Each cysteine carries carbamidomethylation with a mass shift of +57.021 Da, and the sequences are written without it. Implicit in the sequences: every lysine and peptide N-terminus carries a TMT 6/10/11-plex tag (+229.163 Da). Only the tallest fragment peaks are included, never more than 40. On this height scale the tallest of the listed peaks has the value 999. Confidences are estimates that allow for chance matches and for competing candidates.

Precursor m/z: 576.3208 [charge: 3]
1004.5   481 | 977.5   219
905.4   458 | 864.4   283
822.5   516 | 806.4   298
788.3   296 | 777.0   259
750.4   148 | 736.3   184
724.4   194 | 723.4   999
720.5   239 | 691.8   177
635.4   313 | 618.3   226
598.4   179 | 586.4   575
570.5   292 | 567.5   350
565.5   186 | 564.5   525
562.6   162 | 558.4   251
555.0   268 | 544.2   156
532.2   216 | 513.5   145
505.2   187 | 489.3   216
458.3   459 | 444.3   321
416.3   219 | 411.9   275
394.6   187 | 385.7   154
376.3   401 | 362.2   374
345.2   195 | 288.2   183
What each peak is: {"288.2": "y2 +IR", "458.3": "y4 +GL", "586.4": "y5 +Q", "723.4": "y6 +H", "362.2": "y6 2+", "822.5": "y7 +V", "411.9": "y7 2+", "691.8": "y12 2+", "345.2": "b1 +N(deam)", "505.2": "b2 +C", "618.3": "b3 +I", "806.4": "b5 +ST", "905.4": "b6 +V", "1004.5": "b7 +V", "635.4": "b9 2+ +HQ", "720.5": "b11 2+ +GL", "777.0": "b12 2+ +I", "788.3": "b5-H2O", "444.3": "b6-H2O 2+", "570.5": "parent-H2O 3+", "724.4": "y6 13C"}
Assignment: N(deam)CISTVVHQGLIR (99%)
Monoisotopic mass: 1725.9399 Da
Matched intensity: 62%
Bond coverage: 10 of 12
Protein's organism: Homo sapiens
Observed mass: 1725.941 Da

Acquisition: Sample from Homo sapiens. Experimental condition: run type: fraction series; strain: Jurkat; material: cells; health: T-cell acute lymphoblastic leukemia cell line; time: 4 hours; tmt channels: vehicle (DMSO) x3, ALV1 1 µM, ALV2 1 µM; fraction: 5. Digestion of the proteins employed trypsin. Spectra were acquired by CID fragmentation; the instrument was Orbitrap Fusion Lumos. Expect fragment mass errors of up to 0.5 m/z.